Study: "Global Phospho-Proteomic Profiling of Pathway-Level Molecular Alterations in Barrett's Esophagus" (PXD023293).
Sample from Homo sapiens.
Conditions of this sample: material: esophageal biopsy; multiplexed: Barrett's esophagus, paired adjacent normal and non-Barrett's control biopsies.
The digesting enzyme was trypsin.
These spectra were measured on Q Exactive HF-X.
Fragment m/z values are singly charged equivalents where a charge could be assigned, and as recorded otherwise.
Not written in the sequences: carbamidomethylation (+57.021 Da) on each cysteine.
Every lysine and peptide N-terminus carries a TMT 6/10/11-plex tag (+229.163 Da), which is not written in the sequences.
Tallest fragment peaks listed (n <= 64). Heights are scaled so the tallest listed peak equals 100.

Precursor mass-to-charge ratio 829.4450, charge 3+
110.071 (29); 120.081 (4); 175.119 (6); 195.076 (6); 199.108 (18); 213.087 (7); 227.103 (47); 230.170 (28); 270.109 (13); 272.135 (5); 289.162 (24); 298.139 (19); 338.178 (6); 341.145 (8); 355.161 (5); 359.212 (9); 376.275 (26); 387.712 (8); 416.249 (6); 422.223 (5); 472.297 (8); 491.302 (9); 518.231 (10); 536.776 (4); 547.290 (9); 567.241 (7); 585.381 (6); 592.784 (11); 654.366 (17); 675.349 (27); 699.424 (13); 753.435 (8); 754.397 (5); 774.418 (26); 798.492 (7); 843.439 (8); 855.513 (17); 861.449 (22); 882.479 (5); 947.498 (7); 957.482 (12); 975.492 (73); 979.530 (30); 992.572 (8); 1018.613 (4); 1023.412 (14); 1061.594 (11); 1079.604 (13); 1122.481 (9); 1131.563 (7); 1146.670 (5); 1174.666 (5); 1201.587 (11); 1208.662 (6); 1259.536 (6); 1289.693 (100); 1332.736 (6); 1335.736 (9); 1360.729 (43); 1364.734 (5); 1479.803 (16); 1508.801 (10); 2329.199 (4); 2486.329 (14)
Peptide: EKLGCQDAFPEVYDK (confidence 99%)
Elemental formula: C103[13C]12H179N22[15N]3O33S; Mass error: +0.0 ppm; Backbone bonds with an ion: 10 of 14; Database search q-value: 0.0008; From protein: Delta(24)-sterol reductase (DHCR24, Q15392); Protein positions: 495-509; Protein's organism: Homo sapiens; Precursor neutral mass: 2485.313 Da; Residues whose order the peaks leave open: K2-Q6
Ions assigned:
120.08 imm. F
230.17 tag ion
359.21 b1
376.28 y1
491.30 y2
654.37 y3
753.44 y4
754.40 b9^2+
882.48 y5
979.53 y6
1146.67 a6
1174.67 b6
1289.69 b7
1332.74 a8
1360.73 b8
2486.33 p